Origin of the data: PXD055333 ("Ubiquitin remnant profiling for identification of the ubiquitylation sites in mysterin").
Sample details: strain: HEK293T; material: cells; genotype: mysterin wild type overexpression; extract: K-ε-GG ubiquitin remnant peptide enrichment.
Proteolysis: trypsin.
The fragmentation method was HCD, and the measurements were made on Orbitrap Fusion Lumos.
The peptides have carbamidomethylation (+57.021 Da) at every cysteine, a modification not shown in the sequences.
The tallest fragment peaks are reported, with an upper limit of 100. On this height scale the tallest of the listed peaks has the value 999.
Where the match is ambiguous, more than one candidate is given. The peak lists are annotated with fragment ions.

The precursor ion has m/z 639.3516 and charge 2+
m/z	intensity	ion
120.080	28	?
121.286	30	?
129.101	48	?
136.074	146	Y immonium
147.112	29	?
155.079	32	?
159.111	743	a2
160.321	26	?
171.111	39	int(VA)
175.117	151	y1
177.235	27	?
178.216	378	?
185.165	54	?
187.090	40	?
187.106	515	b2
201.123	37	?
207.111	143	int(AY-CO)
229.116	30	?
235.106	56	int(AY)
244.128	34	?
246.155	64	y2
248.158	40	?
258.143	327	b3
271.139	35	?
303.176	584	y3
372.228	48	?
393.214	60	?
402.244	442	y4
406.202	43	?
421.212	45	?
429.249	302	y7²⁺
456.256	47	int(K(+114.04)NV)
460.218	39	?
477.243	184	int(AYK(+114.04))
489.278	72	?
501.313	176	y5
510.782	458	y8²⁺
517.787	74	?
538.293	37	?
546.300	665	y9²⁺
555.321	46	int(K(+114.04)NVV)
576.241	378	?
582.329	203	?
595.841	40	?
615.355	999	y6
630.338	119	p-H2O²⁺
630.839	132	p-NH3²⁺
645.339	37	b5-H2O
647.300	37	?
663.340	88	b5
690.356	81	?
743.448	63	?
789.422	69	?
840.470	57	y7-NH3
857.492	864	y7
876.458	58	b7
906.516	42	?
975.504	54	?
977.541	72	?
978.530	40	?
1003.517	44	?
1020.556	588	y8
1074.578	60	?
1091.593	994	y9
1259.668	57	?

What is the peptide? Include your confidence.
* SVAYK(+114.04)NVVGAR	near certain, 99%

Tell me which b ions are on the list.
b2, b3, b5 and b7.

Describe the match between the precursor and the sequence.
Theoretical m/z 639.3517; mass error -0.1 ppm.